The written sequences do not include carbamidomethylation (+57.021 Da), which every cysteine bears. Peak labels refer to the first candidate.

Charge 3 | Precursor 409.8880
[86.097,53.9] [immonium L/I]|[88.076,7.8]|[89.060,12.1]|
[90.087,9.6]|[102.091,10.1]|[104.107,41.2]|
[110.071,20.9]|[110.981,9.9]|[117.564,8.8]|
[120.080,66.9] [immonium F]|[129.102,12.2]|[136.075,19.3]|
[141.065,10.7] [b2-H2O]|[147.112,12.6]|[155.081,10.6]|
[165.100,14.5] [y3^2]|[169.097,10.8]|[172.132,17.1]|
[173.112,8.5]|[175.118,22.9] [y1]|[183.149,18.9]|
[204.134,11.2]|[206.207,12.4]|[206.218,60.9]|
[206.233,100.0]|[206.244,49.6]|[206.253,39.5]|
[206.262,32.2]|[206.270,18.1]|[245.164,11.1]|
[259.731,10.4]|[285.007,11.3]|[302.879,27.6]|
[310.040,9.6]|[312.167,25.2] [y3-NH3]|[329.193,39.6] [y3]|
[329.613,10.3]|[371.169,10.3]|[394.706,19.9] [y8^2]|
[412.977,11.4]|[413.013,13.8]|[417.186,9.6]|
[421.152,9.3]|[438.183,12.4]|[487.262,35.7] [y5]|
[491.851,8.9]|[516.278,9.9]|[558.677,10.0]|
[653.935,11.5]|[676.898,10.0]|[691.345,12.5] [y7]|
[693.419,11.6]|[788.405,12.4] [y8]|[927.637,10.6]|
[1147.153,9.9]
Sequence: ASAPLPGFSAPGR
Est. probability: 90%
Modified residues: none; Elemental formula: C55H86N16O16; Precursor mass error: +1.1 ppm; Intensity explained: 29%; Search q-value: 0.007; From protein: Heat shock protein beta-6 (Hspb6, Q5EBG6); Location: 15-27; Order taken from the database: A1-L5, G7-F8, S9-A10, P11-G12

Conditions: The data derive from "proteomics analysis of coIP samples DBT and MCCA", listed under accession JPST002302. Species: Mus musculus. Recorded for this sample: genotype: wild type; treatment: anti-MCCA antibody pull-down. The peptides come from proteins digested with trypsin. Instrument: Q Exactive; fragmentation: HCD.